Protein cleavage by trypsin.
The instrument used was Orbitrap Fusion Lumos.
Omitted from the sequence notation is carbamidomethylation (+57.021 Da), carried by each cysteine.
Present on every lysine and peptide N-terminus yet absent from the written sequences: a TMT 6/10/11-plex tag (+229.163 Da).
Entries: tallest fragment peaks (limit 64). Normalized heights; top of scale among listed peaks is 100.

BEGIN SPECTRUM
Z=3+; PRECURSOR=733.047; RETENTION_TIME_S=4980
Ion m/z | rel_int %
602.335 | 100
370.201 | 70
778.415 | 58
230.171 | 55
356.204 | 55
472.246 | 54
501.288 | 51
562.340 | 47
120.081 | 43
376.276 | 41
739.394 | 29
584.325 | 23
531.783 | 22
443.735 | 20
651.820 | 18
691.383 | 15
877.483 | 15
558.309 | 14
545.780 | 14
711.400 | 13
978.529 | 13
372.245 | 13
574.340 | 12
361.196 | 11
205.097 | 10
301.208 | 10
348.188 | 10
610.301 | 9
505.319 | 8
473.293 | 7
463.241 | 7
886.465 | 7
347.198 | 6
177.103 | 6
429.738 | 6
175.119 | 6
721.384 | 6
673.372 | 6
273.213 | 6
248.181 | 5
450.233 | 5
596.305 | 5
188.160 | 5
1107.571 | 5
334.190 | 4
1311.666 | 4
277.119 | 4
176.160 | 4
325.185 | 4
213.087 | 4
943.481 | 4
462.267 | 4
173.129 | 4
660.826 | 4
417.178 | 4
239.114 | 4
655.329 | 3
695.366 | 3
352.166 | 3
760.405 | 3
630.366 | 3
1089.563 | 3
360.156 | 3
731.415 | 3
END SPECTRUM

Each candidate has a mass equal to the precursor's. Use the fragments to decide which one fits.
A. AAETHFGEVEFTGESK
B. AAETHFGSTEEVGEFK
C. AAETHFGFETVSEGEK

C fits best. The b and y ion matches total 13 for A, 12 for B and 22 for C.

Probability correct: 0.99
Annotation:
376.276,y1
505.319,y2
562.340,y3
691.383,y4
778.415,y5
877.483,y6
978.529,y7
1107.571,y8
1311.666,y10
301.208,b1
372.245,b2
501.288,b3
602.335,b4
739.394,b5
370.201,b5^2
886.465,b6
443.735,b6^2
943.481,b7
472.246,b7^2
545.780,b8^2
610.301,b9^2
660.826,b10^2
673.372,y4-H2O
760.405,y5-H2O
1089.563,y8-H2O
584.325,b4-H2O
721.384,b5-H2O
361.196,b5-H2O^2
463.241,b7-H2O^2
651.820,b10-H2O^2
273.213,a1
473.293,a3
574.340,a4
711.400,a5
177.103,int FG-CO
205.097,int FG
239.114,int TH
277.119,int FE
352.166,int FGF
120.081,F immonium
230.171,cleaved tag